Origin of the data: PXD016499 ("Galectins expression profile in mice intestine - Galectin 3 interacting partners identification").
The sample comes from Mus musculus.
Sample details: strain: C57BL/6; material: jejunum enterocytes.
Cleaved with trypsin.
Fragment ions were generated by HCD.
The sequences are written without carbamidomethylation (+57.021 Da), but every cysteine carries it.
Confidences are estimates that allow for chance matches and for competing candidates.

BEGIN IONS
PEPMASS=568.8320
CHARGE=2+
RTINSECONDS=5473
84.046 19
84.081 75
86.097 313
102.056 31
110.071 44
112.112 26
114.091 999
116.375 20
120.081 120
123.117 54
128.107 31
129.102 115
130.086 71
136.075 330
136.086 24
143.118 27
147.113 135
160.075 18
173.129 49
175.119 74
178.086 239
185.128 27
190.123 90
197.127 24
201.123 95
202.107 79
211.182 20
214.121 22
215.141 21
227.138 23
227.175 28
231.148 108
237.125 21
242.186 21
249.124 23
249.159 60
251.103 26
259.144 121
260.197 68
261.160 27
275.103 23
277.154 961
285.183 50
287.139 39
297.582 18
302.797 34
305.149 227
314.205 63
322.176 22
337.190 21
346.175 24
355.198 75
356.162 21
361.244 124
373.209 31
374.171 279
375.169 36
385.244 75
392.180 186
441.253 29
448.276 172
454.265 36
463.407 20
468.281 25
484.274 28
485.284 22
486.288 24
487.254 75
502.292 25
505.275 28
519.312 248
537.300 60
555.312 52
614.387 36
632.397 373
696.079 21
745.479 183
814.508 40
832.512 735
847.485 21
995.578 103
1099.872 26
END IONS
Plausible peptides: {"(+42.01)-VYSILASTLK": "fairly high, 85%"}
Modifications: acetylation on the N-terminus; Elemental formula: C53H89N11O16; Intensity explained: 76%; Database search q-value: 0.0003; From protein: WD repeat-containing protein 1 (Wdr1, O88342); Residues: 471-480
Fragment matches:
147.113  y1 +K
260.197  y2 +L
361.244  y3 +T
448.276  y4 +S
519.312  y5 +A
632.397  y6 +L
745.479  y7 +I
832.512  y8 +S
995.578  y9 +Y
305.149  b2 +(+42.01)-VY
392.180  b3 +S
129.102  y1-H2O
130.086  y1-NH3
242.186  y2-H2O
614.387  y6-H2O
814.508  y8-H2O
287.139  b2-H2O
374.171  b3-H2O
487.254  b4-H2O
114.091  a1
277.154  a2
173.129  internal-SI-CO
185.128  internal-LA
197.127  internal-TL-H2O
201.123  internal-SI
215.141  internal-TL
227.175  internal-IL
251.103  internal-YS
314.205  internal-SIL
373.209  internal-LAST
385.244  internal-SILA
84.081  immonium K-NH3
86.097  immonium L/I
136.075  immonium Y